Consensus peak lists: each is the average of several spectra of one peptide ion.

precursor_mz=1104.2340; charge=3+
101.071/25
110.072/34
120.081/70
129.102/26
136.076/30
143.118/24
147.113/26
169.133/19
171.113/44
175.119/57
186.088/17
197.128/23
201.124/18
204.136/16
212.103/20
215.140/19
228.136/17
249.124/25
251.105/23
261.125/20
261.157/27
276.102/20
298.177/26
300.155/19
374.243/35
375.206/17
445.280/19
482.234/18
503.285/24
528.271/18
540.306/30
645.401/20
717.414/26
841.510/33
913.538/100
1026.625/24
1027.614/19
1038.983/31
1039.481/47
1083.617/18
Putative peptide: VAFTGSTEVGQQIM(+15.99)QYATQN(+0.98)IIPVTLELGGK
How sure: good, 90%
Mods: oxidation on M14 and deamidation on N20 | Calculated monoisotopic mass: 3309.6803 Da | Bonds covered: 9 of 30 | Species: Escherichia coli | Residues whose order the peaks leave open: V1-A2, F3-I21, P23-V24, T25-L26
Ion assignments: y1 (147.113), y2 (204.136), y3 (261.157), y4 (374.243), y5 (503.285), y7 (717.414), y9 (913.538), y10 (1026.625), b2 (171.113), y1-H2O (129.102), a2 (143.118), int. LGG (228.136), int. PVT (298.177), int. ELG (300.155), int. PVTLE (540.306), Q immonium (101.071), F immonium (120.081), Y immonium (136.076), y10 13C (1027.614)

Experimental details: The biological material was derived from Escherichia coli. Fragmented by HCD.